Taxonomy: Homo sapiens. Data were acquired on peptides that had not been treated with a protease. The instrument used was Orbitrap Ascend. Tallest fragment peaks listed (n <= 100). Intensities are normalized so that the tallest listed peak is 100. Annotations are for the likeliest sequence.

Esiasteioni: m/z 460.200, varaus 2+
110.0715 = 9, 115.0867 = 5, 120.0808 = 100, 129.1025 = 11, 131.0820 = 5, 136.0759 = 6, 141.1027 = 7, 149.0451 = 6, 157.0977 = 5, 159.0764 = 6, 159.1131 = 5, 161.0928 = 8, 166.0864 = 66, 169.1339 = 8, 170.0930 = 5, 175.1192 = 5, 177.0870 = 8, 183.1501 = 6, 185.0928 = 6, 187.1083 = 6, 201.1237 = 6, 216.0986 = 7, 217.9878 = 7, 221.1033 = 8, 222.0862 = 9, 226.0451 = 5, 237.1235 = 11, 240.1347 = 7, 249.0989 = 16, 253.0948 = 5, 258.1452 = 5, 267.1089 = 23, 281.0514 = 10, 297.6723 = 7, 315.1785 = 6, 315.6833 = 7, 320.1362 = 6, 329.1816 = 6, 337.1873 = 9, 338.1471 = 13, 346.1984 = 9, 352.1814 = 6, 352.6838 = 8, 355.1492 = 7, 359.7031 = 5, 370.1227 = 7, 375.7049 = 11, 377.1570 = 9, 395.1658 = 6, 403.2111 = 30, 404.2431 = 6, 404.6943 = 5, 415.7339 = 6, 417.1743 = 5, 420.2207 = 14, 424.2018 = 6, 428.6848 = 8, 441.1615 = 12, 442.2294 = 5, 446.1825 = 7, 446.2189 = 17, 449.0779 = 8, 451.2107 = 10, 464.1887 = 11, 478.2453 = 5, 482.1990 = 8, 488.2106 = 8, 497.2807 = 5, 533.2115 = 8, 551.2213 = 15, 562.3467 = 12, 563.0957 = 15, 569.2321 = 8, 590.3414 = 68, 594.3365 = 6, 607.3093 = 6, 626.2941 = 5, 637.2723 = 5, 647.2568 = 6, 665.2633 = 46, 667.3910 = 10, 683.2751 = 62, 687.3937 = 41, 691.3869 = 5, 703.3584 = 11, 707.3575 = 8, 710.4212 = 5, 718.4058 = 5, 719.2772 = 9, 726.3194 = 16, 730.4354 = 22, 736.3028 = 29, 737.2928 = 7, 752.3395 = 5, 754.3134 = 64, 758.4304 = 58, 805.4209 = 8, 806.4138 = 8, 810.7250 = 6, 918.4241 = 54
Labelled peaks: {"166.0864": "y(1)", "237.1235": "y(2)", "267.1089": "b(2)", "338.1471": "b(3)", "395.1658": "b(4)", "482.1990": "b(5)", "569.2321": "b(6)", "683.2751": "b(7)", "754.3134": "b(8)", "249.0989": "b(2)-H2O", "320.1362": "b(3)-H2O", "377.1570": "b(4)-H2O", "464.1887": "b(5)-H2O", "551.2213": "b(6)-H2O", "665.2633": "b(7)-H2O", "736.3028": "b(8)-H2O", "737.2928": "b(8)-NH3", "726.3194": "a(8)", "216.0986": "int(AGS)", "110.0715": "H immonium", "120.0808": "F immonium"}
Ranking:
#1 EHAGSSNAF (99%)
PTMs: none
Chemical formula: C38H54N12O15
Cleavages seen: 7 of 8
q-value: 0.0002
Organism: Homo sapiens
Residues whose order the peaks leave open: E1-H2